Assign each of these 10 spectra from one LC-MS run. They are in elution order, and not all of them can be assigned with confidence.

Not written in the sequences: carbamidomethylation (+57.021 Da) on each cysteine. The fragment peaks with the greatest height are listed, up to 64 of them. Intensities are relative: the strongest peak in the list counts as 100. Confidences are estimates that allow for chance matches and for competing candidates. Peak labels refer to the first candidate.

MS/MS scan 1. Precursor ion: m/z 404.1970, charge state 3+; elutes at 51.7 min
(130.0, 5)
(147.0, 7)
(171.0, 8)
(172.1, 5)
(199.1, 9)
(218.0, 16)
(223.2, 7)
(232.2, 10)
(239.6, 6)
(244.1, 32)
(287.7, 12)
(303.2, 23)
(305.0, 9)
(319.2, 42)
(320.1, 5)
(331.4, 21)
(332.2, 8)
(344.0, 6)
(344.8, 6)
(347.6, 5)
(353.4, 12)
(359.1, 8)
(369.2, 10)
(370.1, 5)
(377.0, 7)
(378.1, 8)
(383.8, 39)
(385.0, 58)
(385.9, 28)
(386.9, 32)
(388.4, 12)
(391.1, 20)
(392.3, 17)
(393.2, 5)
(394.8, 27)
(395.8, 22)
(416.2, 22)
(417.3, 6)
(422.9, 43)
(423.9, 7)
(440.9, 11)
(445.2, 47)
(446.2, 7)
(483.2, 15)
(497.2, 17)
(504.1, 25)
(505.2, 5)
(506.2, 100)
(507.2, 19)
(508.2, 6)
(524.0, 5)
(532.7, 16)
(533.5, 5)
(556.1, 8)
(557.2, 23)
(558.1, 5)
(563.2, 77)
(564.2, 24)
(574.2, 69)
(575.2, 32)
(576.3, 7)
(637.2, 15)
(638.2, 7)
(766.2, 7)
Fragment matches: 147.0 [y1 +K], 218.0 [y2 +A], 445.2 [y4 +NI], 223.2 [y4^2], 574.2 [y5 +E], 287.7 [y5^2], 353.4 [y6^2 +M], 244.1 [b2 +KD], 359.1 [b3 +D], 506.2 [b4 +F], 637.2 [b5 +M], 319.2 [b5^2], 766.2 [b6 +E], 383.8 [b6^2], 440.9 [b7^2 +N], 497.2 [b8^2 +I], 130.0 [y1-17], 532.7 [b9^2 or y9-18^2], 446.2 [y4 13C], 507.2 [b4 13C], 575.2 [y5 13C], 638.2 [b5 13C]
First choice: KDDFMENIAK, 99%
Modifications: none | Share of listed intensity explained: 45% | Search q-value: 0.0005 | From protein: Uncharacterized protein (A0A220K8L8) | Precursor neutral mass: 1209.569 Da

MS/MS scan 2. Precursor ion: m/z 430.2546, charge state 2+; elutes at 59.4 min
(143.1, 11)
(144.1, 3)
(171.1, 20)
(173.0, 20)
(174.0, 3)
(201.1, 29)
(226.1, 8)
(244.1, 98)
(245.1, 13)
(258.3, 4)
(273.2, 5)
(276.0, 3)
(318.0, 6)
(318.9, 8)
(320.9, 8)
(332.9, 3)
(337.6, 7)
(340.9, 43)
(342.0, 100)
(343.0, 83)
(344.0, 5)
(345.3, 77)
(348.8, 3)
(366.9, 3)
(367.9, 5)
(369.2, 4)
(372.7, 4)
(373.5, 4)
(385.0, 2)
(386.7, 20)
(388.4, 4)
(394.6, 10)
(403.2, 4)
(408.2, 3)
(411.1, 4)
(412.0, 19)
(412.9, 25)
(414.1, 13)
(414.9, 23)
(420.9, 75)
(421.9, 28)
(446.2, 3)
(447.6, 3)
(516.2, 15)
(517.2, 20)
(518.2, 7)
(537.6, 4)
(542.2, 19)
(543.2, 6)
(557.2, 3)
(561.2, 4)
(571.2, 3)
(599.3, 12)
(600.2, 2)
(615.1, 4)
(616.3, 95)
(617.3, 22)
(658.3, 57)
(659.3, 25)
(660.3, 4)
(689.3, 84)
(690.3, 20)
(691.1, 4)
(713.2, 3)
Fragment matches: 244.1 [y2 +PK], 542.2 [y5 +QAV], 689.3 [y6 +F], 345.3 [y6^2], 171.1 [b2 +GL], 446.2 [b4 +FQ], 517.2 [b5 +A], 616.3 [b6 +V], 226.1 [y2-18], 599.3 [b6-17], 143.1 [a2], 420.9 [parent-18^2], 518.2 [b5 13C], 543.2 [y5 13C], 600.2 [b6-17 13C], 617.3 [b6 13C], 690.3 [y6 13C]
First choice: GLFQAVPK, 99%
Modifications: none | Share of listed intensity explained: 47% | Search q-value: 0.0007 | Precursor neutral mass: 858.495 Da

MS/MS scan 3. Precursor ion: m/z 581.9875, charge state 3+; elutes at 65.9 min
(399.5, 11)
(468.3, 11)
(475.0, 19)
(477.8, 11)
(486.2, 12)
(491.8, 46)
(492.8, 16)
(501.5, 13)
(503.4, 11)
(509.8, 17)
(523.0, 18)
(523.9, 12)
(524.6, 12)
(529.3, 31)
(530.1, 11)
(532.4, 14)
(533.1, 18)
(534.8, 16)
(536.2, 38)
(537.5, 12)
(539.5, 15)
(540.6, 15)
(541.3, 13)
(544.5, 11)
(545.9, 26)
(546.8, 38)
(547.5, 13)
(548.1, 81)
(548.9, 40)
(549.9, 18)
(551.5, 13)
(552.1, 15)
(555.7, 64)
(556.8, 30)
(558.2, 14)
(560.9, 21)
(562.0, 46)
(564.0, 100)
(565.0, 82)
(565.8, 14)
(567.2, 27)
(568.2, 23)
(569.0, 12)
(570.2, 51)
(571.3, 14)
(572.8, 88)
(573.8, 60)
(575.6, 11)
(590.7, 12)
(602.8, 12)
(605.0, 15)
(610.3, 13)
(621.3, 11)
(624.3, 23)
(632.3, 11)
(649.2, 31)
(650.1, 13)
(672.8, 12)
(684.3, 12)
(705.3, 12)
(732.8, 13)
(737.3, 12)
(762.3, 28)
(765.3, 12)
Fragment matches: 536.2 [y5], 649.2 [y6 +L], 762.3 [y7 +L], 765.3 [y14^2], 684.3 [b6], 491.8 [b9^2 +LNA], 548.1 [b10^2 +L], 605.0 [b11^2 +L], 650.1 [y6 13C]
First choice: TIKDPELNALLNSSTK, 98%
Modifications: none | Share of listed intensity explained: 18% | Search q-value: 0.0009 | From protein: Peptidase M24 domain-containing protein (PMACD_LOCUS4230, A0A821PZJ1) | Precursor neutral mass: 1742.941 Da

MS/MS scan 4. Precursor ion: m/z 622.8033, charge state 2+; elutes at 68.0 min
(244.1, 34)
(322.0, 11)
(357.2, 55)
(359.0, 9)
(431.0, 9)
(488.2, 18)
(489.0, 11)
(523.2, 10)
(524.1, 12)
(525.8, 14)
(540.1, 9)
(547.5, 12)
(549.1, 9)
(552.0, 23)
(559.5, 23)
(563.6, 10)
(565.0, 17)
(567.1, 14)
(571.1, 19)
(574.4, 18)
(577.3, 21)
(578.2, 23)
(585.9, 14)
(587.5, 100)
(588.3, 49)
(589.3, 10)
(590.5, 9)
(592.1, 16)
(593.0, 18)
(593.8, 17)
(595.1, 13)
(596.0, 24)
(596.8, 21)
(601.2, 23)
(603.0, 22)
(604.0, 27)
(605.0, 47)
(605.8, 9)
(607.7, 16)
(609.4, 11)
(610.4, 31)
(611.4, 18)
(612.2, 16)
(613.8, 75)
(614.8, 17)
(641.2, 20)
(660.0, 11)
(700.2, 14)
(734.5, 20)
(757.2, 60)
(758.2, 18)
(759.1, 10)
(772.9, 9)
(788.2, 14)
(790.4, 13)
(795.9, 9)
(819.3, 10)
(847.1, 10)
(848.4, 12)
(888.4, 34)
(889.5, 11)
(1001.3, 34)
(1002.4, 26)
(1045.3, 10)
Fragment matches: 359.0 [y3 +DPK], 603.0 [y5 +ML], 700.2 [y6 +P], 757.2 [y7 +G], 888.4 [y8 +M], 357.2 [b3 +NEL], 488.2 [b4 +M], 244.1 [y2 or b2], 1001.3 [y9 or b9], 613.8 [parent-18^2], 758.2 [y7 13C], 889.5 [y8 13C]
First choice: NELMGPMLDPK, 65% / NEIMGPMLDPK, 35%
The sequence fits with Ile and with Leu.
Precursor neutral mass: 1243.592 Da

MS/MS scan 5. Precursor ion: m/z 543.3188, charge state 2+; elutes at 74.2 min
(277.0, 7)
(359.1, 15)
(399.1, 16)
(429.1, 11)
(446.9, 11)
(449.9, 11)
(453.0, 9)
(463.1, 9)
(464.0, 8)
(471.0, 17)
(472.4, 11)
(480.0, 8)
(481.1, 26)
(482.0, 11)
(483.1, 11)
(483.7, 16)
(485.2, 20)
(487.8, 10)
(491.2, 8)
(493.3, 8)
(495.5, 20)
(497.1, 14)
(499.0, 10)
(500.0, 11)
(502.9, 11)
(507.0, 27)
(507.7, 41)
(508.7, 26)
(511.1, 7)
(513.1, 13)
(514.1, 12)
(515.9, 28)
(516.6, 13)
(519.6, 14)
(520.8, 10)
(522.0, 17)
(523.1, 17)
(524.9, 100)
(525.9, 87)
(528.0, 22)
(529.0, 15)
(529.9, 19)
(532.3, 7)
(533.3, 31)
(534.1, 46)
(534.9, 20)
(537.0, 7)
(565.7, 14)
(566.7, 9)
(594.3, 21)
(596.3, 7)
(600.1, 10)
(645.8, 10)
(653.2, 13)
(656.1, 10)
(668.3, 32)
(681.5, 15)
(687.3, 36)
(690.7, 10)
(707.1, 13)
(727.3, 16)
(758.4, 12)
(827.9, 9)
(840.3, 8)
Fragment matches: 359.1 [y3 +IAR], 687.3 [y7], 758.4 [y8 +A], 399.1 [b4], 727.3 [b8], 840.3 [b9 +I], 511.1 [y5-18], 534.1 [parent-18^2]
First choice: DVLASAVAIAR, 85% / VDREGVALVK, 5%
Different peptides fit this precursor.
Modifications: none | Share of listed intensity explained: 14% | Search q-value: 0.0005 | From protein: Cytosol aminopeptidase domain-containing protein (PIBRA_LOCUS4227, A0A9P0T7N4) | Precursor neutral mass: 1084.623 Da

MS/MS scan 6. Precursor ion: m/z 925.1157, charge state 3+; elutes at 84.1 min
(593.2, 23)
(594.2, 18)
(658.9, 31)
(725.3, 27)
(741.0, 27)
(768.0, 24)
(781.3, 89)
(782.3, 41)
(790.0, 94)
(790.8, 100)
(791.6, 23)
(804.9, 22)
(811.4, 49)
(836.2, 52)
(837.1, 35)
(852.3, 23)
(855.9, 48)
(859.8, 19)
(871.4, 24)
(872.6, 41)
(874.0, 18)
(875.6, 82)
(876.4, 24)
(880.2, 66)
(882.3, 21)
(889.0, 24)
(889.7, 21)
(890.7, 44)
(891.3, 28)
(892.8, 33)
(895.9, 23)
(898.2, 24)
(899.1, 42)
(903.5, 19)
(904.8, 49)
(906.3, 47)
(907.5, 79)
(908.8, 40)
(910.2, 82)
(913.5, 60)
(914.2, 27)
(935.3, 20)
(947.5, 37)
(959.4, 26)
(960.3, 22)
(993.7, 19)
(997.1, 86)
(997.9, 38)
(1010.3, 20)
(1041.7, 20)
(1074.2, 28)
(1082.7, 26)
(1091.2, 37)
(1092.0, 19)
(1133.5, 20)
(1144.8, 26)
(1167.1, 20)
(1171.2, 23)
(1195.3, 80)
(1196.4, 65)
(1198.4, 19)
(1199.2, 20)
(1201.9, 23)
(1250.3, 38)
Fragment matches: 593.2 [y5], 781.3 [y7 +ST], 880.2 [y8 +V], 790.0 [y14^2], 959.4 [y17^2 +PEI], 1195.3 [b10], 811.4 [b14^2], 890.7 [b15^2 +C], 947.5 [b16^2 +L], 997.1 [b17^2 +V], 1091.2 [b19^2 +ST], 1199.2 [b21^2 +SE], 935.3 [b8-18], 782.3 [y7 13C], 1196.4 [b10 13C]
First choice: VEHFDLDPEIPLQSCLVSTSETTR, 90%
Modifications: only the fixed ones | Share of listed intensity explained: 32% | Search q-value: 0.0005 | From protein: Dynein beta chain, ciliary (PMACD_LOCUS12082, A0A821VNP6) | Precursor neutral mass: 2772.325 Da

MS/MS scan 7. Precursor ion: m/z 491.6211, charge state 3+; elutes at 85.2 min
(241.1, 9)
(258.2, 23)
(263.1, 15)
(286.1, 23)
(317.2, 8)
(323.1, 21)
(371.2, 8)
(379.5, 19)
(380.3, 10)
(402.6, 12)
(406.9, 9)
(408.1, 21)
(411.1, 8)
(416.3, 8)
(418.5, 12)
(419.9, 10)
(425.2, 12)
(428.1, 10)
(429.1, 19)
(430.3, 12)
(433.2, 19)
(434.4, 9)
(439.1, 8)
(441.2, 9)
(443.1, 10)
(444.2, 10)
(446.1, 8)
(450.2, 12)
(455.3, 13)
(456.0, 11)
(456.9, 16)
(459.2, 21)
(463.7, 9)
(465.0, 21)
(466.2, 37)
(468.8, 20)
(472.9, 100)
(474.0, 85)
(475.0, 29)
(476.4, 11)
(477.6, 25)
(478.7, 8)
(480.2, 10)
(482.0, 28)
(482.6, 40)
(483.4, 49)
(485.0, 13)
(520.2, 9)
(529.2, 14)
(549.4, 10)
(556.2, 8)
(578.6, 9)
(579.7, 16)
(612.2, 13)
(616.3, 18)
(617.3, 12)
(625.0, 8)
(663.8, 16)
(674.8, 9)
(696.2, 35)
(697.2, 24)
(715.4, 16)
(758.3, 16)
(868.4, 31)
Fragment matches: 317.2 [y3 +VAK], 416.3 [y4 +V], 616.3 [y6 +SL], 715.4 [y7 +V], 459.2 [y9^2 +MA], 258.2 [b3 +LGS], 556.2 [b6 +NAI], 758.3 [b8 +MA], 472.9 [b10^2 +VS], 425.2 [b5-18], 529.2 [y5 or b11^2]
First choice: LGSNAIMAVSLVVAK, 90%
Modifications: none | Share of listed intensity explained: 21% | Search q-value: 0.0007 | Precursor neutral mass: 1471.841 Da

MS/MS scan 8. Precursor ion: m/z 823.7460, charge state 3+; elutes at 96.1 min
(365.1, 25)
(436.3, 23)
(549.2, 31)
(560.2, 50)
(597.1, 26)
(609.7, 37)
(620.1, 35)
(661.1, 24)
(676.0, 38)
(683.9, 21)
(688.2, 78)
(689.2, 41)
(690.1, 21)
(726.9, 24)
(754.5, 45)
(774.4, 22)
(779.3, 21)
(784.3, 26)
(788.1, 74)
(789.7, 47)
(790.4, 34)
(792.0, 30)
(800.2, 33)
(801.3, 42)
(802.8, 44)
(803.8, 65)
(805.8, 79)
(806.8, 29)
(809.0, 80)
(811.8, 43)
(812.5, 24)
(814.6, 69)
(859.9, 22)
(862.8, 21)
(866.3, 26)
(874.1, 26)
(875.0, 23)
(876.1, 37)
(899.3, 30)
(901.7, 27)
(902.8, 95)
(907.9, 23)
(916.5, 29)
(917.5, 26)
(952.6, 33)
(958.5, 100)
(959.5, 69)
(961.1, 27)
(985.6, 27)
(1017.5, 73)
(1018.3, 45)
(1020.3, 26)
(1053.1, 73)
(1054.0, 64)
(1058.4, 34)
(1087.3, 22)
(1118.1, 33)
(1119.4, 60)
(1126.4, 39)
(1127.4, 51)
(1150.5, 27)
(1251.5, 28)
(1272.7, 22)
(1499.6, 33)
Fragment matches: 365.1 [y3 +FAK], 436.3 [y4 +A], 549.2 [y5 +L], 620.1 [y6 +A], 1150.5 [y11], 1251.5 [y12 +T], 676.0 [y13^2 +V], 789.7 [y16^2 +AGV], 902.8 [y19^2 +GLG], 1020.3 [b11], 1119.4 [b12 +V], 560.2 [b12^2], 609.7 [b13^2 +V], 961.1 [b20^2], 1017.5 [b21^2 +L], 1053.1 [b22^2 +A], 1126.4 [b23^2 +F], 916.5 [b19-18^2]
First choice: ANDSNYGLGAGVVTNDVTTALAFAK, 90%
Modifications: none | Share of listed intensity explained: 30% | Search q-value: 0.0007 | Precursor neutral mass: 2468.216 Da

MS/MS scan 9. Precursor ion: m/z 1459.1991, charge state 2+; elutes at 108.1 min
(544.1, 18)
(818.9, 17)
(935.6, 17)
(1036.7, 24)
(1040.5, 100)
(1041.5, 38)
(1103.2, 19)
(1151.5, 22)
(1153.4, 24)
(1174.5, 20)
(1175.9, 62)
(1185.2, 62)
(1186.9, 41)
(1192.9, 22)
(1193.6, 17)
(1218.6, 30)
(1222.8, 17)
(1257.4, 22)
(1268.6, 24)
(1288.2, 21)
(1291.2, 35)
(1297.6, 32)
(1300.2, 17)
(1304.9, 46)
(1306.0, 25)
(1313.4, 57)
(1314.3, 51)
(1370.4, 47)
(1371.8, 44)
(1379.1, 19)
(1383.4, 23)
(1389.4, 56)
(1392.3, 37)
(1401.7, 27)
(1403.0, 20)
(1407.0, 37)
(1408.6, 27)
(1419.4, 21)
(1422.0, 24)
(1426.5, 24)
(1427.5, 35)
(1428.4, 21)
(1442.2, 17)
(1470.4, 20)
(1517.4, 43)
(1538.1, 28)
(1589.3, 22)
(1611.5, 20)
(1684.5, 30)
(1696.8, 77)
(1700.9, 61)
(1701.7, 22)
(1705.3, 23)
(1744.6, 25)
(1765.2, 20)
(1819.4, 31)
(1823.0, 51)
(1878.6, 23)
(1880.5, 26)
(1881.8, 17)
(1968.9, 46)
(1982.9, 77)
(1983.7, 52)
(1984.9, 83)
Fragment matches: 1040.5 [y9], 1153.4 [y10 +L], 1313.4 [y11 +C], 1426.5 [y12 +I], 1982.9 [y17], 935.6 [b7], 1218.6 [b10 +PGE], 1408.6 [y12-18], 1041.5 [y9 13C], 1314.3 [y11 13C], 1983.7 [y17 13C]
First choice: VYWVCNLPGESWICLPDLTPDQVR, 90%
Modifications: only the fixed ones | Share of listed intensity explained: 23% | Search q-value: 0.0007 | From protein: Uncharacterized protein (PMACD_LOCUS8408, A0A821T1P5) | Precursor neutral mass: 2916.384 Da

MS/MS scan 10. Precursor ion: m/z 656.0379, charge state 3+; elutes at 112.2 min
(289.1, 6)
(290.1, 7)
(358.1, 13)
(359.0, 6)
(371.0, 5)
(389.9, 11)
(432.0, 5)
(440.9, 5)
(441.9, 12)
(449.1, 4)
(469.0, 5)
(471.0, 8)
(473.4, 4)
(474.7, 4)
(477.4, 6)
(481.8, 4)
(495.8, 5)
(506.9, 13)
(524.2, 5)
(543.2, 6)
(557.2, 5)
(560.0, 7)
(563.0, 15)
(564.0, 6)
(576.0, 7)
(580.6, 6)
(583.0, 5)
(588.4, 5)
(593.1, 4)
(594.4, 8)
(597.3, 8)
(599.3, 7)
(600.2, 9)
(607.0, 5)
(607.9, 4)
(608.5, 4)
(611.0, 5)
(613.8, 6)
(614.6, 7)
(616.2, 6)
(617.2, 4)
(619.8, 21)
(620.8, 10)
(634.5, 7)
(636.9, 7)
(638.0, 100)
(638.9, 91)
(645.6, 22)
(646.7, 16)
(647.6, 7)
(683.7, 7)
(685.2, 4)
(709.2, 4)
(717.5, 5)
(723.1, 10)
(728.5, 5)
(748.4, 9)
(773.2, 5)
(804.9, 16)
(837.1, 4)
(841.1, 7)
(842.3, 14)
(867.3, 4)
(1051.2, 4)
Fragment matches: 358.1 [y4], 600.2 [y6 +EI], 619.8 [y12^2], 289.1 [b2 +QC], 616.2 [b5 +IDV], 842.3 [b7 +LI], 506.9 [b9^2 +GL], 748.4 [b13^2], 804.9 [b14^2 +I], 563.0 [y11^2 or b10^2]
First choice: QCIDVLIGLLQIEIPGGK, 90%
Modifications: only the fixed ones | Share of listed intensity explained: 19% | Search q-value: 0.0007 | Precursor neutral mass: 1965.092 Da

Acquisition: This one is from Pieris rapae rapae. Sperm from ejaculatory duct separated by panning in PBS with protease inhibitor, pelleted; tryptic peptides on 50 cm PepMap C18, 240 min gradient, Orbitrap Fusion Lumos DDA positive mode, CID MS2; label-free quantification in Proteome Discoverer 2.4. The sample: health: wild-caught adult male. Digest: trypsin. The fragmentation method was CID, and the measurements were made on Orbitrap Fusion Lumos. Fragment m/z values are accurate only to about 0.5.